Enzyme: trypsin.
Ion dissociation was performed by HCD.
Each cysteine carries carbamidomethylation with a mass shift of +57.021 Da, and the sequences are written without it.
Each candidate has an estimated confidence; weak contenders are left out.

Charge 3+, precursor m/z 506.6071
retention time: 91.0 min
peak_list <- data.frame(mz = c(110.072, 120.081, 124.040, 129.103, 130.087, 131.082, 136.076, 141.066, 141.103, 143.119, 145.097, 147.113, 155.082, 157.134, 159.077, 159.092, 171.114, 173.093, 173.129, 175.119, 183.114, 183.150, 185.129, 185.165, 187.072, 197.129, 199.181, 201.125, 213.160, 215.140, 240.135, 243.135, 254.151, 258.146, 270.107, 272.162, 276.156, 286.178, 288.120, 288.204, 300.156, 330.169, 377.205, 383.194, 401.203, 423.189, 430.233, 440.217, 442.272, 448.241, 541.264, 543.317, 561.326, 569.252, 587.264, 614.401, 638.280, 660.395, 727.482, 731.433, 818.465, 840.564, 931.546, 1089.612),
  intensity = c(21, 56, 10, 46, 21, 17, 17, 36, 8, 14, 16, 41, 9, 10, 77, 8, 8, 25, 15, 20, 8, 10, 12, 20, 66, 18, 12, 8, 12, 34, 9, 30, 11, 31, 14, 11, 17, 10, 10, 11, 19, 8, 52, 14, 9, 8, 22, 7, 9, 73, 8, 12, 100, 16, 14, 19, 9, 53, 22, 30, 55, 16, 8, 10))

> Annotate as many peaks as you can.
{"y5": 561.33, "a2": 159.08, "y4": 448.24, "b2": 187.07, "y8": 818.47, "y6": 660.40, "y3": 377.21, "y1-18": 129.10, "y1": 147.11, "EL-28 internal": 215.14, "y2-18": 258.15, "EL internal": 243.14, "y7": 731.43, "AT internal": 173.09, "y4-18": 430.23, "y1-17": 130.09, "VI-28 internal": 185.17, "b3": 300.16, "y2": 276.16, "AT-28 internal": 145.10, "LS-28 internal": 173.13, "AV-28 internal": 143.12, "ESA-18 internal": 270.11, "b6": 587.26, "y5-18": 543.32, "AL internal": 185.13, "VI internal": 213.16, "a3": 272.16, "IAT internal": 286.18, "AL-28 internal": 157.13, "y11": 1089.61, "ESA internal": 288.12, "AT-18 internal": 155.08, "LESA internal": 401.20, "AV internal": 171.11, "LS internal": 201.13, "LES internal": 330.17, "y9": 931.55, "LS-18 internal": 183.11}

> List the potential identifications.
GELESALSAVIATEK, 99%

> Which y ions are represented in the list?
y1, y2, y3, y4, y5, y6, y7, y8, y9 and y11.